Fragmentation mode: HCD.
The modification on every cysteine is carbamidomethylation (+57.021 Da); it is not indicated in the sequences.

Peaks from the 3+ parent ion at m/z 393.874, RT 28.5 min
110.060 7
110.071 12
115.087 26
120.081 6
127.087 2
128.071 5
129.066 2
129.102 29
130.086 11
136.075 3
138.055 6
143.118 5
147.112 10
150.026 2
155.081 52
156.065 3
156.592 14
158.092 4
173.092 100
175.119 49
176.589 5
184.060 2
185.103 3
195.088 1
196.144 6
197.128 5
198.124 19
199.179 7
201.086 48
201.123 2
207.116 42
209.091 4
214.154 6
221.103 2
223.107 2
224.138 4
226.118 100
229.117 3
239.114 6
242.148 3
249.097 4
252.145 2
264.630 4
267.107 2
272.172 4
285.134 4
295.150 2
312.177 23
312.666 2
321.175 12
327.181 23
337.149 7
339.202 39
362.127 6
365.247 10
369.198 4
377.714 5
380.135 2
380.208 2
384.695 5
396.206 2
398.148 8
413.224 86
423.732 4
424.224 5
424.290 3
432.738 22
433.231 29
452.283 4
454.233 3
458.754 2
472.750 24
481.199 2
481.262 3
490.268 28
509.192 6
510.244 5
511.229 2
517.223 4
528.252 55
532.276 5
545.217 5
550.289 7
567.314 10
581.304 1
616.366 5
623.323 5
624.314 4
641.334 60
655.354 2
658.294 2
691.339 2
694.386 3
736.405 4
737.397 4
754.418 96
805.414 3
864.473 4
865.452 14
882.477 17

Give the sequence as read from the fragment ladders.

Precursor neutral mass is 1178.600 Da (m/z 393.874, charge state 3+).

The y ladder begins at 19.018 (water plus a proton) and is read from the C-terminus:
y1 175.119: +156.101 = R
y2 312.177: +137.058 = H
y3 413.224: +101.047 = T
y4 528.252: +115.028 = D
y5 641.334: +113.082 = L/I
y6 754.418: +113.084 = L/I
y7 882.477: +128.059 = Q
Whole peptide (MH+) minus the last y ion: 297.13 = a gap (residues unknown)

Sequence with mass gaps: [297.13]QLLDTHR. Each L may be isoleucine.

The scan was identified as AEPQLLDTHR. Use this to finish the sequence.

Gap 297.13 -> AEP (297.132)
Whole peptide: calculated 1178.604 Da, measured 1178.600.

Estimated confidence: 0.99
Marked peaks:
H immonium 110.071
y2 2+ 156.592
y1-NH3 158.092
a2 173.092
y1 175.119
int(PQ-CO) 198.124
b2 201.086
int(LD-CO) 201.123
y3 2+ 207.116
int(QL-CO) 214.154
int(TH-H2O) 221.103
int(PQ) 226.118
int(LD) 229.117
int(TH) 239.114
int(QL) 242.148
y4 2+ 264.630
y2-NH3 295.150
y2 312.177
y5 2+ 321.175
y8 3+ 327.181
int(PQL) 339.202
y6-NH3 2+ 369.198
y6 2+ 377.714
y3 413.224
y7-H2O 2+ 432.738
y7-NH3 2+ 433.231
int(PQLL) 452.283
y8-H2O 2+ 481.262
y8 2+ 490.268
y4-H2O 510.244
y4-NH3 511.229
y4 528.252
int(PQLLD) 567.314
y5-H2O 623.323
y5-NH3 624.314
y5 641.334
y6-H2O 736.405
y6-NH3 737.397
y6 754.418
y7-H2O 864.473
y7-NH3 865.452
y7 882.477